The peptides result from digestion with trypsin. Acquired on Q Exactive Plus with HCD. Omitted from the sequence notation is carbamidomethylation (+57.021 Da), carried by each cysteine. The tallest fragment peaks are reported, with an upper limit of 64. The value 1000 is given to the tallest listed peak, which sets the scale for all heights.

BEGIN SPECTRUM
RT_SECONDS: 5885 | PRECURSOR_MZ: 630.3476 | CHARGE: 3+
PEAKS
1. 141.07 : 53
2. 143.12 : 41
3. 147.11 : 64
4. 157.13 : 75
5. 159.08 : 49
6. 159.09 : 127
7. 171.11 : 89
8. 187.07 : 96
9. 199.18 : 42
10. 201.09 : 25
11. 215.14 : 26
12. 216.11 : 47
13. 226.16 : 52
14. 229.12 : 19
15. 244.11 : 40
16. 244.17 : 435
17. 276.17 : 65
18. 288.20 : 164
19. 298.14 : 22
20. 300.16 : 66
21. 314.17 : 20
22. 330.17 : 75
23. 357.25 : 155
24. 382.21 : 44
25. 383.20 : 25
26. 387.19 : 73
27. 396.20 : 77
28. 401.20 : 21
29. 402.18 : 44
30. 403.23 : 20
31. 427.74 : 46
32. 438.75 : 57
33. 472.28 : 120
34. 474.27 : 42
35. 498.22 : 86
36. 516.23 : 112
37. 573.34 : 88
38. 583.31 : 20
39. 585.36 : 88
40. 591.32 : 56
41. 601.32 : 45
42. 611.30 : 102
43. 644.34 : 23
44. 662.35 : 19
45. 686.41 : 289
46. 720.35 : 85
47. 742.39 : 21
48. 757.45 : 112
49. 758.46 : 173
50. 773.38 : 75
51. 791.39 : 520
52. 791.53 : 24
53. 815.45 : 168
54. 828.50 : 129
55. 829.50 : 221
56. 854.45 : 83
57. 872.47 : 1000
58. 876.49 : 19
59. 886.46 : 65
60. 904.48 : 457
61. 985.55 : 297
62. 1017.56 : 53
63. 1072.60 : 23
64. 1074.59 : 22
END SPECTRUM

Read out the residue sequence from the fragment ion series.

The neutral mass of the precursor (m/z 630.3476, 3+) is 1888.021 Da.

Series: y; read from: C-terminus; start: water plus a proton (19.018):
y1 147.11: +128.09 = K
y2 244.17: +97.06 = P
y3 357.25: +113.08 = L/I
y4 472.28: +115.03 = D
y5 585.36: +113.08 = L/I
y6 686.41: +101.05 = T
y7 815.45: +129.04 = E
y8 872.47: +57.02 = G
y9 985.55: +113.08 = L/I
Gap from the last y ion to MH+: 903.48 = a gap that this step does not resolve

The b series is read from the N-terminus and starts from a proton (1.007):
b2 276.17: +275.16 = possibly F + K (order not shown)
b 591.32: +315.15 = a gap that this step does not resolve
b 720.35: +129.03 = E
b 791.39: +71.04 = A
b 904.48: +113.09 = L/I
b 1017.56: +113.08 = L/I
b 1074.59: +57.03 = G

Reading, N- to C-terminus: {275.16}{315.15}EALLGETLDLPK (unresolved stretches are given as masses). I and L are not distinguished.

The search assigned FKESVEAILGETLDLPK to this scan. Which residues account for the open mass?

275.16 = FK (calculated 275.163)
315.15 = ESV (calculated 315.143)
Its calculated mass is 1888.019 Da, and the precursor gives 1888.021.

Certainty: high, 99%
Fragment assignments:
m/z 143.12: int(LG-CO)
m/z 147.11: y1
m/z 159.08: int(GE-CO)
m/z 171.11: int(LG)
m/z 187.07: int(GE)
m/z 201.09: int(EA)
m/z 215.14: int(TL)
m/z 226.16: y2-H2O
m/z 229.12: int(VE)
m/z 244.17: y2
m/z 276.17: b2
m/z 300.16: int(VEA)
m/z 314.17: int(EAI)
m/z 330.17: int(TLD)
m/z 357.25: y3
m/z 387.19: b7-H2O(2+)
m/z 396.20: b7(2+)
m/z 401.20: int(LGET)
m/z 427.74: y8-H2O(2+)
m/z 472.28: y4
m/z 585.36: y5
m/z 591.32: b5
m/z 686.41: y6
m/z 720.35: b6
m/z 773.38: b7-H2O
m/z 791.39: b7
m/z 815.45: y7
m/z 872.47: y8
m/z 876.49: a8
m/z 886.46: b8-H2O
m/z 904.48: b8
m/z 985.55: y9
m/z 1017.56: b9
m/z 1074.59: b10